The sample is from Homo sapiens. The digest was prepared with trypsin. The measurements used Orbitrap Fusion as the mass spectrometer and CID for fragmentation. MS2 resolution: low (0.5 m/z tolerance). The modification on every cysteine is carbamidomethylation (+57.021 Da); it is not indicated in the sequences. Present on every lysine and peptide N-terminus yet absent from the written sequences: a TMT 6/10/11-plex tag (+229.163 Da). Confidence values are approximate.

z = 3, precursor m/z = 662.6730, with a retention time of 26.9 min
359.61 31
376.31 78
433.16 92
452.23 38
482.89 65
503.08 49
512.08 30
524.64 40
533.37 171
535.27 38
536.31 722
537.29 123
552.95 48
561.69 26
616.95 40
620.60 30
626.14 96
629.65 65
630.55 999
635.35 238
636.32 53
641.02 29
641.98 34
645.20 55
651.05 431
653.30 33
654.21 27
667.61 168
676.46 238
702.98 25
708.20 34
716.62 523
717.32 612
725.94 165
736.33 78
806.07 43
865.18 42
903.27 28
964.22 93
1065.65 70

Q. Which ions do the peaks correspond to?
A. 376.31: y1 +K, 536.31: y2 +C, 635.35: y3 +V, 736.33: y4 +T, 865.18: b6, 964.22: b7 +V, 482.89: b7 2+, 1065.65: b8 +T, 533.37: b8 2+, 676.46: b11 2+ +GQT, 725.94: b12 2+ +V, 667.61: b11-H2O 2+, 433.16: b6 2+ or y5 2+, 626.14: b10 2+ or y9-H2O 2+, 537.29: y2 isotope, 636.32: y3 isotope

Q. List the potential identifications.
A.
* ESTGNM(+15.99)VTGQTVCK (high)